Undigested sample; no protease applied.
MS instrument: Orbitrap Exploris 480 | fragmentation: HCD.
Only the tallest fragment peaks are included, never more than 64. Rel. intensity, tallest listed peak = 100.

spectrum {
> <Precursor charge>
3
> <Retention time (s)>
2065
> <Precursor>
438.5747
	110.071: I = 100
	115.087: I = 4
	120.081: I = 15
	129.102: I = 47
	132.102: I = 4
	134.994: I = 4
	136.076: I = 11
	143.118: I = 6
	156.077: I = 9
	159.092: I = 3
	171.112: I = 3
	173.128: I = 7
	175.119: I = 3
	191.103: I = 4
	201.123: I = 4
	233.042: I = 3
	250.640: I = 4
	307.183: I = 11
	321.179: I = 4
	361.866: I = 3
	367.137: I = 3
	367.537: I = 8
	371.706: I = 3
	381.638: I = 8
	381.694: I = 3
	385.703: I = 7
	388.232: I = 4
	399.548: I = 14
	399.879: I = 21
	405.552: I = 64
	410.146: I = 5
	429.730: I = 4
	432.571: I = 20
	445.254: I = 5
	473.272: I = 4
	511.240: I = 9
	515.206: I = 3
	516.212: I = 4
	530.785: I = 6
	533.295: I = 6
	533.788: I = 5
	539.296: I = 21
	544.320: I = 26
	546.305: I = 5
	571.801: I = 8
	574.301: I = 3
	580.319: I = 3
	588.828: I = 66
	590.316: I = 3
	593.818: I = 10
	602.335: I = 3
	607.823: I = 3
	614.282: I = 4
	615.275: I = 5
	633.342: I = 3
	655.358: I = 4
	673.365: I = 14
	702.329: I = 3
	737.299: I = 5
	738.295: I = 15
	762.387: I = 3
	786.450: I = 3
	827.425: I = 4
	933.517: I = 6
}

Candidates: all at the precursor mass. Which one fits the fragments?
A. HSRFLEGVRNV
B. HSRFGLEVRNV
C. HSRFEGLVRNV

(A)
Matched b and y ion counts: 10 for A, 6 for B and 6 for C.

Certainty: 0.99
Peak labels:
110.07,imm H
588.83,y10(2+)
544.32,y5
432.57,precursor-18(3+)
120.08,imm F
673.37,y6
511.24,b4-17
385.70,b6(2+)
933.52,y8
546.31,int RFLE
321.18,b5(2+)
655.36,y6-18
388.23,y3
827.43,b7
191.10,b3(2+)
786.45,y7
580.32,y10-17(2+)